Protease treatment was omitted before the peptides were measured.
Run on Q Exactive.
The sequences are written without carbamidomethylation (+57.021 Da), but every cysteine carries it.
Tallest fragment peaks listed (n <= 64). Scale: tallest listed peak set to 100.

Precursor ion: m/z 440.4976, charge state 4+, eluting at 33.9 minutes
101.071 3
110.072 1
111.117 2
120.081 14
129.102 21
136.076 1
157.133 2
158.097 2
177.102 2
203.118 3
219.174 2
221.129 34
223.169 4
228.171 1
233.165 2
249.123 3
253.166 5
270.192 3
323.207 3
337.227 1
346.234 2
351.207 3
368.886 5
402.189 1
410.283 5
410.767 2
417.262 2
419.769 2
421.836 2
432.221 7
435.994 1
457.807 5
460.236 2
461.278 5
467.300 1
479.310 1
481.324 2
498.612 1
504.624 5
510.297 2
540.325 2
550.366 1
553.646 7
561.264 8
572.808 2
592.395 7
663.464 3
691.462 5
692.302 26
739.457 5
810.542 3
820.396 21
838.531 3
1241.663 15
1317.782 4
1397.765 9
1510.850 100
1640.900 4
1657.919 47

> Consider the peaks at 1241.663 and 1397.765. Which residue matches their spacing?
The gap comes to 156.102. The residue that fits is arginine (R), residue mass 156.101.

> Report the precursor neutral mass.
That works out to 1757.961 Da: (m/z − 1.00728) × 4.

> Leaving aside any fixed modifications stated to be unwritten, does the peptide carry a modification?
No modification to report.

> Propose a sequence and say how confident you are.
TFLRPPKVKMEQRE
Conf.: 99%

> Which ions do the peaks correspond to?
immonium Q = 101.07 | immonium F = 120.08 | a2 = 221.13 | internal KV = 228.17 | b2 = 249.12 | internal LR = 270.19 | internal PPK = 323.21 | y6-NH3++ = 402.19 | internal FLR = 417.26 | y3 = 432.22 | parent-H2O++++ = 435.99 | y7++ = 460.24 | internal RPPK = 479.31 | internal PPKVK = 550.37 | y4 = 561.26 | y9++ = 572.81 | y5 = 692.30 | y6 = 820.40 | y10 = 1241.66 | y11 = 1397.77 | y12 = 1510.85 | y13-NH3 = 1640.90 | y13 = 1657.92

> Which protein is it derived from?
DnaJ homolog subfamily C member 8 (DNAJC8, O75937, Homo sapiens), residues 240 to 253; number of other genes with the same peptide: 1.

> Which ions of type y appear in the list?
y3, y4, y5, y6, y7, y9, y10, y11, y12 and y13.

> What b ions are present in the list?
b2.